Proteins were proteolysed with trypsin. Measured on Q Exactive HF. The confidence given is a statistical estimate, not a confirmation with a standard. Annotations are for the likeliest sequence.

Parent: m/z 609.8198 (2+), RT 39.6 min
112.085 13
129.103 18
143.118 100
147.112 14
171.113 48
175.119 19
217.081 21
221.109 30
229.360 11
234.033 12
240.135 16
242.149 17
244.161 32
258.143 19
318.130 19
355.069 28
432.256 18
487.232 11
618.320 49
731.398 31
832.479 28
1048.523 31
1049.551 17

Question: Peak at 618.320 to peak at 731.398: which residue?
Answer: The residue mass of leucine or isoleucine (L/I) is 113.084, which matches the gap of 113.078.

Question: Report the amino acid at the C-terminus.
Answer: Lysine, written K.

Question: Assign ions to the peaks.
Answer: y1 (147.112); y3 (432.256); y5 (618.320); y6 (731.398); y9 (1048.523); b2 (171.113); b3 (258.143); y1-18 (129.103); b3-18 (240.135); a2 (143.118); internal SE (217.081); internal SET (318.130); R-17 immonium (112.085)

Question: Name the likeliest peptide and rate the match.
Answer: {"AVSETLGEERK": "99%"}

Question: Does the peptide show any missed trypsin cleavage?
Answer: Yes: after R10 (1 in all).

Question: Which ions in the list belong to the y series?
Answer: y1, y3, y5, y6 and y9.

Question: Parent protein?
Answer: Adenylosuccinate lyase (purB, A0A0H2ZQC4, Streptococcus pneumoniae), residues 76 to 86.

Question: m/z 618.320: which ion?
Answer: That's y5 at m/z 618.320, in other words the last 5 residues (GEERK), charge 1+.